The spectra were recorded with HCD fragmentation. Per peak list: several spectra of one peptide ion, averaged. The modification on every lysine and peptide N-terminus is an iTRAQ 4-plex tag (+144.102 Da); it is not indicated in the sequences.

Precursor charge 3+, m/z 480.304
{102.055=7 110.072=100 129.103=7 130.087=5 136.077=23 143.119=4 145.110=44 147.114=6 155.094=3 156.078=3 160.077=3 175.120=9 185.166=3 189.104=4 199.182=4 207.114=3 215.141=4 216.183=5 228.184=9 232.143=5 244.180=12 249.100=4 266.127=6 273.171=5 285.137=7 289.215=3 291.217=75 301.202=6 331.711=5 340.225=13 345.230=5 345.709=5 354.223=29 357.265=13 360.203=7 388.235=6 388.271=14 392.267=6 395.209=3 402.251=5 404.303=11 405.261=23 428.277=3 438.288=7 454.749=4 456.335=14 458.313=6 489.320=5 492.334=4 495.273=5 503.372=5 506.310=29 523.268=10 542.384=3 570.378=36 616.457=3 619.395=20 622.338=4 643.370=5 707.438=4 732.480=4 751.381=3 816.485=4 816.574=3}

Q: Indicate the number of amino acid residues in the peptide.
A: Peptide length = 10 residues.

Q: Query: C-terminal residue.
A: Lysine, symbol K.

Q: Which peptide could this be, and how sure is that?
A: VIVNHLLTNK
Confidence: 0.99
Other possibilities: none close

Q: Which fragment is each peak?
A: 110.072 -> immonium H | 145.110 -> cleaved tag | 215.141 -> internal LT | 216.183 -> a1 | 244.180 -> b1 | 291.217 -> y1 | 345.709 -> b5-NH3^2 | 354.223 -> b5^2 | 357.265 -> b2 | 388.235 -> y2-NH3 | 402.251 -> b6-NH3^2 | 405.261 -> y2 | 456.335 -> b3 | 506.310 -> y3 | 542.384 -> a4 | 570.378 -> b4 | 619.395 -> y4 | 707.438 -> b5 | 732.480 -> y5

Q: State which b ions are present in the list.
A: b1, b2, b3, b4 and b5.

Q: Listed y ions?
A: y1, y2, y3, y4 and y5.

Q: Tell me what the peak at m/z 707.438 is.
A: What appears at m/z 707.438 is b5, namely the first 5 residues (VIVNH), charge 1+.